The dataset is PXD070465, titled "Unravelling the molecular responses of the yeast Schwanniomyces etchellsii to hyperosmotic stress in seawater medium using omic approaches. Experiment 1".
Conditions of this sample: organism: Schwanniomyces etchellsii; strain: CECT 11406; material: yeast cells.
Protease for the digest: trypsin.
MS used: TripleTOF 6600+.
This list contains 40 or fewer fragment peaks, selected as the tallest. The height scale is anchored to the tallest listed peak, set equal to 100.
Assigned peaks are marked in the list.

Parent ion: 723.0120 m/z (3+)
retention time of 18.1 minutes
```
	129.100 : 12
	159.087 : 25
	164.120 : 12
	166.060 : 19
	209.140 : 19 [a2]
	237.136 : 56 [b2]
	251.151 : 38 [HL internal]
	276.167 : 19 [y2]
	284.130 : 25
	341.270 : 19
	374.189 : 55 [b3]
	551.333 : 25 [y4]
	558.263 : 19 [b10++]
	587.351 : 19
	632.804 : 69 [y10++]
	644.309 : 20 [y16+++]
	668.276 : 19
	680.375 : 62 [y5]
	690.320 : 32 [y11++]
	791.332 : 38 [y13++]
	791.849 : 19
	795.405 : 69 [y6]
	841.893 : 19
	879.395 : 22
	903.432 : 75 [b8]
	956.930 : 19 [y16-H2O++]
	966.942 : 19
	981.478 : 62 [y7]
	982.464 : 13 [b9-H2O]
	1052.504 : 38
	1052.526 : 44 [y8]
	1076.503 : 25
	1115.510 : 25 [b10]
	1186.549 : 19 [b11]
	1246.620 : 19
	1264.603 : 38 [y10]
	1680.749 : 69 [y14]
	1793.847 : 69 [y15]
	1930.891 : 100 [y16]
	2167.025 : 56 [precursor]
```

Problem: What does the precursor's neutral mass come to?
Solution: The neutral mass is 2166.014 Da, from (m/z − 1.00728) × 3.

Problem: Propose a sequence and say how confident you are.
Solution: VHHLVSDDPDAWDEFKTR (0.99)